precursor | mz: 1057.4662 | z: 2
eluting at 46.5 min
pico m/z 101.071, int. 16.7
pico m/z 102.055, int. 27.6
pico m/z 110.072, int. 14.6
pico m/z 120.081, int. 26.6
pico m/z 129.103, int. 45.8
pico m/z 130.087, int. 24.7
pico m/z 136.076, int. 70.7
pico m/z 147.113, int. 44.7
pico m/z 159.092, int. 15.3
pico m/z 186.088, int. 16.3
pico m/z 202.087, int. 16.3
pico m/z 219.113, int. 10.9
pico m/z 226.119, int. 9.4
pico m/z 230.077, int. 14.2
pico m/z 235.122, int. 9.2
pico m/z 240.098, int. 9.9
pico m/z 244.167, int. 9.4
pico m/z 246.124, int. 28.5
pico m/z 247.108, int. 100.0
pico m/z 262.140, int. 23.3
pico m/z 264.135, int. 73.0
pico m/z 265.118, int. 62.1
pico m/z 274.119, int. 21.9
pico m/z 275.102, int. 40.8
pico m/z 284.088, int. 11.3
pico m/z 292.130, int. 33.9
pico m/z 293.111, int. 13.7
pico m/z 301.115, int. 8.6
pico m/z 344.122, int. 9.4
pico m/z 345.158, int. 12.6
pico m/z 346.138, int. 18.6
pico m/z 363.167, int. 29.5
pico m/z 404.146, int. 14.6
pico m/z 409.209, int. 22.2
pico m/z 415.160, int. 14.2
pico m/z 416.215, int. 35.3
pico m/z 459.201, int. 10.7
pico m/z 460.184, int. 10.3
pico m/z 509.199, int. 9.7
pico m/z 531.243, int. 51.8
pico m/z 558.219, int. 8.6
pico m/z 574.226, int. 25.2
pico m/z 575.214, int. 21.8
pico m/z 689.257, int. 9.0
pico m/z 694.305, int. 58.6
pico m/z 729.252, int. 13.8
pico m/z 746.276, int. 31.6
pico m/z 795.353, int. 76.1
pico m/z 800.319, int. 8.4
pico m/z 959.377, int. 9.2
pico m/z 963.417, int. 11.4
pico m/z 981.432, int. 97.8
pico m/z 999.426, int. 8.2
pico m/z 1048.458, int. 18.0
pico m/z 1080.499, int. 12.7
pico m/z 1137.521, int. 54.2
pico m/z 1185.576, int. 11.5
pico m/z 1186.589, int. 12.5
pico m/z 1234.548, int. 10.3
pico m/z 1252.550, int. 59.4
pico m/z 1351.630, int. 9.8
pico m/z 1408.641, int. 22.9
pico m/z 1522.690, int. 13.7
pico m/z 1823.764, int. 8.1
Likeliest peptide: unidentified
Measured neutral mass: 2112.918 Da

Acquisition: Sample from Homo sapiens. Proteolytic enzyme: trypsin. Acquisition: HCD on Q Exactive.